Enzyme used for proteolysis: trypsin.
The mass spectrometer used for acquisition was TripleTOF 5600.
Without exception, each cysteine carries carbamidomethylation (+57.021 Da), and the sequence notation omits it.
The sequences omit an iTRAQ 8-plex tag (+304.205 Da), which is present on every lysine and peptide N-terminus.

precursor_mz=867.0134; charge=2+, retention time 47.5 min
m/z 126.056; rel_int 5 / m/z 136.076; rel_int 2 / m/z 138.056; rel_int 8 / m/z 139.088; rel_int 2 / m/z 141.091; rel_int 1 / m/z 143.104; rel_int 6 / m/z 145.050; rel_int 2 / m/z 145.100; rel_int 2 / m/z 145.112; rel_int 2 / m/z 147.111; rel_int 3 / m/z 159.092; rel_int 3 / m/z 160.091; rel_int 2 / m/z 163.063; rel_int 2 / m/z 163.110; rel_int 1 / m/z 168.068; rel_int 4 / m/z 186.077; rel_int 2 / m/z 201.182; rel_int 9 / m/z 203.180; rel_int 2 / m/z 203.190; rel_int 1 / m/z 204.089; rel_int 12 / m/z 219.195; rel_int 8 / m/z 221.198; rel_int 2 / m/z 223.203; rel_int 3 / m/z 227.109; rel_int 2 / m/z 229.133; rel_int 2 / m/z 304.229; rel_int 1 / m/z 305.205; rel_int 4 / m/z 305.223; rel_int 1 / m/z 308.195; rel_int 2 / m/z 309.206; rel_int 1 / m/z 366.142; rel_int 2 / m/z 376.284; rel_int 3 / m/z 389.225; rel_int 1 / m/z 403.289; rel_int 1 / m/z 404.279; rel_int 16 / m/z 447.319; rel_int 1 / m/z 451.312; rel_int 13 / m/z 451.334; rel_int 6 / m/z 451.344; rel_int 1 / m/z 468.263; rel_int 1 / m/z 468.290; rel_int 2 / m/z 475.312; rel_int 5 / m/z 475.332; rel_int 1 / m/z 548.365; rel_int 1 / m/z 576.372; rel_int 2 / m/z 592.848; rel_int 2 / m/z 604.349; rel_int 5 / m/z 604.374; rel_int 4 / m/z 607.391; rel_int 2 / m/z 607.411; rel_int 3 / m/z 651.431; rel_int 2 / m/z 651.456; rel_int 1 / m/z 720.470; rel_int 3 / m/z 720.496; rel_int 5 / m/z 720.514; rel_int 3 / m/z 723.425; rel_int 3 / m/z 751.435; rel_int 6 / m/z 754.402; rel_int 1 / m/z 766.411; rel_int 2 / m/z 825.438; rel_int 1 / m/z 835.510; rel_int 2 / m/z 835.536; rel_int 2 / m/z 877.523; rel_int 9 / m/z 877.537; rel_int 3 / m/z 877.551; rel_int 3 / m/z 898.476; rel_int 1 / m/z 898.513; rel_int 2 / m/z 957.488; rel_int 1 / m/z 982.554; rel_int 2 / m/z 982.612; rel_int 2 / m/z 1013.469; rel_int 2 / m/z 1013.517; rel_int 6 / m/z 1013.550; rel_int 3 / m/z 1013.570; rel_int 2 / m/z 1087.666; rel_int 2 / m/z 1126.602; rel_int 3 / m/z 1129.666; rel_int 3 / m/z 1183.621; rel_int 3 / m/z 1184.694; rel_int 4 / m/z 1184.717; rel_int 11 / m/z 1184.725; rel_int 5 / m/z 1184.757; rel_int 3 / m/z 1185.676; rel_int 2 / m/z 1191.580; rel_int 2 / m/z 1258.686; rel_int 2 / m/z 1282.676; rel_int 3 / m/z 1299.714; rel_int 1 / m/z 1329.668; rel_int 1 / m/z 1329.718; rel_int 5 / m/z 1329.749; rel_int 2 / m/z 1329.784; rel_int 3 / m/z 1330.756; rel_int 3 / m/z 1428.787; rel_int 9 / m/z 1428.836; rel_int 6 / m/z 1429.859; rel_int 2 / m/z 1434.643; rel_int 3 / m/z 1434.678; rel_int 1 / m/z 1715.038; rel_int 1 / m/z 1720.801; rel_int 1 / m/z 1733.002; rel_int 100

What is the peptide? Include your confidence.
VAEFFDLGVK (0.99)

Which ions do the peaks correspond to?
{"376.284": "a1", "404.279": "b1", "447.319": "a2", "451.312": "y1", "475.312": "b2", "576.372": "a3", "604.349": "b3", "607.411": "y3", "720.496": "y4", "723.425": "a4", "751.435": "b4", "835.510": "y5", "898.513": "b5", "1013.517": "b6", "1126.602": "b7", "1129.666": "y7", "1183.621": "b8", "1258.686": "y8", "1282.676": "b9", "1329.749": "y9", "1733.002": "prec"}

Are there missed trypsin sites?
No site was missed.

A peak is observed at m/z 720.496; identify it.
The peak at m/z 720.496 belongs to y4, i.e. the last 4 residues (LGVK), charge 1+.

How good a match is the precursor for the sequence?
The calculated m/z is 867.0083, so the error is +5.9 ppm.